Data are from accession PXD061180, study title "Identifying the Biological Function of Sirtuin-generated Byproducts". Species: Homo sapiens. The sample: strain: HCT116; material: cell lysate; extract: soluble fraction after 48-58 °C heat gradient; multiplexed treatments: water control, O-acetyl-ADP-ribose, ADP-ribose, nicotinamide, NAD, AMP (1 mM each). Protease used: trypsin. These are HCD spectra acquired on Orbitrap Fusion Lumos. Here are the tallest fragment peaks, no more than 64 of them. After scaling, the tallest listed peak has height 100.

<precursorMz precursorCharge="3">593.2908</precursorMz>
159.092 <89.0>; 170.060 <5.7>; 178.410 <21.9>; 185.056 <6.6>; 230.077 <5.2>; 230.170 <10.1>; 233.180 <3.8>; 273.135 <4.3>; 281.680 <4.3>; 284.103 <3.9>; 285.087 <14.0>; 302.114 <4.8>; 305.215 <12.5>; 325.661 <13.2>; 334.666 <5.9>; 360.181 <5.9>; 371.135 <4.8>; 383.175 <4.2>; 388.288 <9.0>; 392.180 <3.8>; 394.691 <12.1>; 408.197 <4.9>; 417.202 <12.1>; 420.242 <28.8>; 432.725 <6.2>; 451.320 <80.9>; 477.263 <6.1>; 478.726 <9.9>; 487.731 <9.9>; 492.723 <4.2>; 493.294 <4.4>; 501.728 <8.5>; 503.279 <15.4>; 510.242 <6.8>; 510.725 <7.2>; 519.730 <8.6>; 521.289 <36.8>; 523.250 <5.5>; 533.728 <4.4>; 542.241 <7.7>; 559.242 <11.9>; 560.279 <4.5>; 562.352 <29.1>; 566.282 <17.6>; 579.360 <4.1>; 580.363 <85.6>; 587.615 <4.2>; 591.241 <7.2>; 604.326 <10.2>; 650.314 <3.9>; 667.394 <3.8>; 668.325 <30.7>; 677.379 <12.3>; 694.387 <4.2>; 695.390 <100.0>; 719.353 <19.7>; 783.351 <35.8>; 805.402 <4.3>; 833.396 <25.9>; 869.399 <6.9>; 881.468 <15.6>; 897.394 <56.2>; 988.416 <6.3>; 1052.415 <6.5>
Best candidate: [TMTpro]-DTM[Oxidation]DNWDEK[TMTpro]
Assignment confidence: 0.99
Also possible: none
Mods: a TMTpro tag on the N-terminus, oxidation on M3 and a TMTpro tag on K9 | Elemental formula: C63[13C]14H118N14[15N]4O27S | Theoretical neutral mass: 1776.8486 Da | Intensity explained: 71% | Protein: Zinc finger CCCH domain-containing protein 15 (ZC3H15, Q8WU90) | Measured neutral mass: 1776.851 Da
Labelled peaks:
ion	m/z
y1	451.320
y2	580.363
y3	695.390
y4	881.468
b1	420.242
b2	521.289
b3	668.325
b4	783.351
b5	897.394
y2-H2O	562.352
y2-H2O 2+	281.680
y3-H2O	677.379
y4-NH3 2+	432.725
b2-H2O	503.279
b3-CH4SO	604.326
b3-H2O	650.314
b4-CH4SO	719.353
b5-CH4SO	833.396
a2	493.294
a5	869.399
parent-NH3 3+	587.615
internal DN	230.077
internal WD	302.114
immonium W	159.092
intact tag	305.215